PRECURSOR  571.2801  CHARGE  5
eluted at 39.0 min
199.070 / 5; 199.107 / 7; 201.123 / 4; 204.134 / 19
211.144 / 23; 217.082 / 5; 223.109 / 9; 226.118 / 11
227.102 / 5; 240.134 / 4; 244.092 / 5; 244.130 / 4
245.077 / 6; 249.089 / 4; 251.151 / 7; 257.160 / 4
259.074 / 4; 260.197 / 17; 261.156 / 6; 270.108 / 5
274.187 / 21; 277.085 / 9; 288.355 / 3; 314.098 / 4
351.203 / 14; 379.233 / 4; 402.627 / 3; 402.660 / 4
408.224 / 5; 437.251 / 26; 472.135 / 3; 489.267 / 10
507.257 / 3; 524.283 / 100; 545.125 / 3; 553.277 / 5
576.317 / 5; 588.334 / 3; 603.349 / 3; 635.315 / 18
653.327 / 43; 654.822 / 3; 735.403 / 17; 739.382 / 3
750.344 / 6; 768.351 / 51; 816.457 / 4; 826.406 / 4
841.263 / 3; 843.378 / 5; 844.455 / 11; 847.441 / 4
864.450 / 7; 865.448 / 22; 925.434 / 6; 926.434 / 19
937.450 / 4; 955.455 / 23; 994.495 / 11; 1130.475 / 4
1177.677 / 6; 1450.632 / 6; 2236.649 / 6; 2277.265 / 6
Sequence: APPLPGDKSDKDLHIEDQQDESYVR (very likely, 90%)
Elemental formula: C122H190N34O45
Calculated monoisotopic mass: 2851.3624 Da
Intensity explained: 50%
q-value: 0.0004
Order not shown by the fragments: A1-L4, P5-Q19, V24-R25
Assigned peaks: internal ES-H2O = 199.070, internal PL = 211.144, internal ES = 217.082, internal DQ = 244.092, internal DK = 244.130, internal ED = 245.077, internal LH = 251.151, y(2)-NH3 = 257.160, internal PGD = 270.108, y(2) = 274.187, b(4) = 379.233, y(3) = 437.251, y(4)-NH3 = 507.257, y(4) = 524.283, y(5)-H2O = 635.315, y(5) = 653.327, y(6)-H2O = 750.344, y(6) = 768.351

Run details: The origin of the sample is Schistosoma mansoni. Sample conditions: material: esophageal fragment; time: adult, 45 days after mouse infection. The digest was prepared with trypsin.